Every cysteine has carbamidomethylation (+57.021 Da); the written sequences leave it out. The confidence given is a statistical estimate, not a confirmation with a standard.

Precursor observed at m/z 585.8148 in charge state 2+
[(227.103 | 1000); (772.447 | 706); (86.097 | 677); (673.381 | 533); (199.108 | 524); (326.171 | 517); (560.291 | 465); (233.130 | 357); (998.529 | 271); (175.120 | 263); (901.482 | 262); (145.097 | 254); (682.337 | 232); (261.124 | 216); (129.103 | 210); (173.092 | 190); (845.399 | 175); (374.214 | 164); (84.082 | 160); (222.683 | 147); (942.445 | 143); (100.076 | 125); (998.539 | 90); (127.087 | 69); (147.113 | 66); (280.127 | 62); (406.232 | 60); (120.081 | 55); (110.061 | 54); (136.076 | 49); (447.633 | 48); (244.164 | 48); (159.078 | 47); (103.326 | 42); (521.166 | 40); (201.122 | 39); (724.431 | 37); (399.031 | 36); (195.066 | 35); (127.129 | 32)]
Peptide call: ATPEVLWAQR - 99%
PTMs: none | Monoisotopic mass: 1169.6193 Da | Mass error: -3.6 ppm | Share of listed intensity explained: 66% | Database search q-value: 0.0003 | Source protein: CS domain-containing protein (BJF96_g276, A0A2J8CMA8) | Taxon: Verticillium dahliae | Precursor neutral mass: 1169.615 Da
Matched peaks: 86.097: Imm-L/I, 145.097: a2, 173.092: b2, 175.120: y1, 199.108: TP internal, 227.103: PE internal, 326.171: PEV internal, 374.214: y3, 560.291: y4, 673.381: y5, 772.447: y6, 901.482: y7, 998.539: y8

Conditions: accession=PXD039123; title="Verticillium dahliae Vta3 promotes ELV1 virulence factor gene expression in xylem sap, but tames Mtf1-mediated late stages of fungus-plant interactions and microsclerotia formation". The specimen is from Verticillium dahliae JR2. Experimental condition: strain: JR2; material: mycelium; medium: potato dextrose medium; time: 5 days growth; extract: GFP-Trap pull-down eluate. Proteins were proteolysed with trypsin. The experiment used Q Exactive HF as its mass spectrometer. Fragments with a clear isotope pattern were recalculated as singly charged ions.